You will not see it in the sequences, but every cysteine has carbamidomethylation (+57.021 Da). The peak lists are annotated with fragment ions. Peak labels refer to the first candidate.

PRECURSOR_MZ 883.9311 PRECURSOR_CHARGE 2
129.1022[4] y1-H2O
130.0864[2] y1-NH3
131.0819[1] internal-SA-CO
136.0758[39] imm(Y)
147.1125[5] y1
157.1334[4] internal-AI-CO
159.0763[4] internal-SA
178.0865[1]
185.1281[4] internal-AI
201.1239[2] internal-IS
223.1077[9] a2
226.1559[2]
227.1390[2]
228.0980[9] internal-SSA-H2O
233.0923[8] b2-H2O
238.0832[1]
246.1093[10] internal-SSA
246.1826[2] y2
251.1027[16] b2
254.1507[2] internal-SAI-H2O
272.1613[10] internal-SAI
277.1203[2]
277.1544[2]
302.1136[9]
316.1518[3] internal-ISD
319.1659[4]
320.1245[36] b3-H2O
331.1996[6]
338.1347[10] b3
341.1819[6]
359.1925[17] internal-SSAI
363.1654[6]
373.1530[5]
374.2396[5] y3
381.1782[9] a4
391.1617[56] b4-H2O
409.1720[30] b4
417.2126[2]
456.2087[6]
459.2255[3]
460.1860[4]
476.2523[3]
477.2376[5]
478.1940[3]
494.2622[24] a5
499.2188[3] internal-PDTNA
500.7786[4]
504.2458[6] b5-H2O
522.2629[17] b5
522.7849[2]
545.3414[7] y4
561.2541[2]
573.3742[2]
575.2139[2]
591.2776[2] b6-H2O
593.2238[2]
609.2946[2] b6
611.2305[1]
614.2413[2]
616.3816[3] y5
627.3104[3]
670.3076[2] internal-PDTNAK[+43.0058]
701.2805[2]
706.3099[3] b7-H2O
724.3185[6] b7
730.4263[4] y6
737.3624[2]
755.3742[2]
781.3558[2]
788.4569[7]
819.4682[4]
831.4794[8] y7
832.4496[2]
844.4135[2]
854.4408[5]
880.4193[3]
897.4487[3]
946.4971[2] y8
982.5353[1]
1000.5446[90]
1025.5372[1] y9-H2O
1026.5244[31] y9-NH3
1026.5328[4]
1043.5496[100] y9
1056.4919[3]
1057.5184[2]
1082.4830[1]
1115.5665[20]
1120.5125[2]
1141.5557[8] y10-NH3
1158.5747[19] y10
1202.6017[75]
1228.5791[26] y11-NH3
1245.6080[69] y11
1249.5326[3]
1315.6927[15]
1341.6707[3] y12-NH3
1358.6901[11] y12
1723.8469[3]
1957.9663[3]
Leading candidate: YSSAISDPDTNAK[+43.0058]QVK
Match confidence: fairly confident
Precursor error: -0.3 ppm | Cleavages seen: 14 of 15 | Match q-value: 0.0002 | Precursor neutral mass: 1765.848 Da | Order taken from the database: Y1-S2

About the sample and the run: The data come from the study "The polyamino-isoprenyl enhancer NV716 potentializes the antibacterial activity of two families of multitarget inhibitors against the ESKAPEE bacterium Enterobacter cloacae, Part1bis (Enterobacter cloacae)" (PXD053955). The sample under study is from Enterobacter cloacae. Cells treated overnight with probe plus NV716 were bead-lysed, clicked to desthiobiotin-PEG3-azide and enriched on streptavidin. Proteins ran briefly into a NuPAGE gel and were trypsin digested. LC-MS/MS ran on a Q Exactive Plus with HCD, label-free quantification. The sample: strain: ATCC 23355; material: cell lysate; extract: streptavidin enrichment of click-labelled proteins. The peptides come from proteins digested with trypsin. Acquired on Q Exactive Plus. Peaks come from MaxQuant's processed lists, in which most multiply charged fragments are given as 1+.